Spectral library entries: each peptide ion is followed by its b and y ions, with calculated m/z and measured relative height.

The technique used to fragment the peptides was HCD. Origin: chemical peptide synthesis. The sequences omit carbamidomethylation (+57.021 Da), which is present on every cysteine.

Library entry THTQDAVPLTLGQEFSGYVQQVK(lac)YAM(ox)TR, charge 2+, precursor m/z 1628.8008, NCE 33
mz[175.119]=144 <y(1)>
mz[239.114]=853 <b(2)>
mz[340.162]=319 <b(3)>
mz[468.220]=115 <b(4)>
mz[494.239]=166 <y(4)>
mz[583.247]=472 <b(5)>
mz[654.284]=999 <b(6)>
mz[657.302]=152 <y(5)>
mz[753.353]=850 <b(7)>
mz[857.419]=118 <y(6)>
mz[1311.673]=85 <y(10)>

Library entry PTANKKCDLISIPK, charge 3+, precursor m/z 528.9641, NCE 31
mz[147.113]=210 <y(1)>
mz[199.108]=25 <b(2)>
mz[244.166]=999 <y(2)>
mz[270.145]=93 <b(3)>
mz[357.250]=109 <y(3)>
mz[384.188]=24 <b(4)>
mz[444.282]=506 <y(4)>
mz[458.221]=11 <b(8)^2>
mz[537.305]=10 <y(9)^2>
mz[557.366]=514 <y(5)>
mz[601.352]=17 <y(10)^2>
mz[640.378]=3 <b(6)>
mz[670.450]=239 <y(6)>
mz[671.363]=83 <b(12)^2>
mz[785.477]=131 <y(7)>
mz[800.408]=73 <b(7)>
mz[945.507]=33 <y(8)>

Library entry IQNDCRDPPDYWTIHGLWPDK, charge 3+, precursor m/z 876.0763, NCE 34
mz[147.113]=575 <y(1)>
mz[242.150]=347 <b(2)>
mz[262.140]=141 <y(2)>
mz[356.193]=94 <b(3)>
mz[359.193]=999 <y(3)>
mz[483.264]=103 <y(8)^2>
mz[545.272]=254 <y(4)>
mz[606.259]=136 <b(10)^2>
mz[715.377]=362 <y(6)>
mz[852.436]=356 <y(7)>
mz[862.925]=185 <y(14)^2>
mz[902.378]=851 <b(7)>
mz[965.520]=145 <y(8)>
mz[984.937]=177 <b(16)^2>
mz[1066.568]=139 <y(9)>
mz[1211.511]=426 <b(10)>
mz[1240.558]=128 <b(20)^2>
mz[1252.647]=134 <y(10)>
mz[1374.574]=214 <b(11)>

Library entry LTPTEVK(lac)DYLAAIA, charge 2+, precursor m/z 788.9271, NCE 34
mz[203.139]=820 <y(2)>
mz[215.139]=556 <b(2)>
mz[274.176]=32 <y(3)>
mz[345.213]=24 <y(4)>
mz[413.239]=45 <b(4)>
mz[421.237]=24 <b(7)^2>
mz[478.750]=61 <b(8)^2>
mz[542.282]=146 <b(5)>
mz[560.282]=98 <b(9)^2>
mz[616.824]=50 <b(10)^2>
mz[641.350]=360 <b(6)>
mz[841.467]=173 <b(7)>
mz[956.494]=691 <b(8)>
mz[1119.557]=999 <b(9)>
mz[1232.641]=215 <b(10)>
mz[1303.678]=117 <b(11)>
mz[1374.715]=54 <b(12)>
mz[1463.763]=55 <y(13)>

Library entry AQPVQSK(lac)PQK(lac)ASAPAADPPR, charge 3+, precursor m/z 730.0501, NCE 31
mz[175.119]=247 <y(1)>
mz[200.103]=252 <b(2)>
mz[272.172]=65 <y(2)>
mz[297.156]=40 <b(3)>
mz[362.193]=119 <y(7)^2>
mz[369.224]=999 <y(3)>
mz[396.224]=73 <b(4)>
mz[397.711]=30 <y(8)^2>
mz[441.227]=17 <y(9)^2>
mz[484.251]=105 <y(4)>
mz[524.283]=86 <b(5)>
mz[555.289]=81 <y(5)>
mz[576.804]=13 <y(11)^2>
mz[626.326]=95 <y(6)>
mz[640.833]=25 <y(12)^2>
mz[654.351]=11 <b(11)^2>
mz[689.360]=101 <y(13)^2>
mz[723.378]=562 <y(7)>
mz[733.386]=4 <b(13)^2>
mz[789.418]=48 <y(14)^2>
mz[794.416]=88 <y(8)>
mz[811.431]=87 <b(7)>
mz[881.448]=133 <y(9)>
mz[908.484]=19 <b(8)>
mz[946.497]=6 <y(17)^2>
mz[952.485]=121 <y(10)>
mz[1036.542]=32 <b(9)>
mz[1152.601]=30 <y(11)>
mz[1280.659]=7 <y(12)>
mz[1377.712]=90 <y(13)>

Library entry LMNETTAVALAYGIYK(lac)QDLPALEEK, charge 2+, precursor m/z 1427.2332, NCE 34
mz[147.113]=161 <y(1)>
mz[488.217]=161 <b(4)>
mz[518.282]=140 <y(4)>
mz[686.372]=999 <y(6)>
mz[799.456]=180 <y(7)>
mz[914.483]=160 <y(8)>
mz[931.455]=163 <b(9)>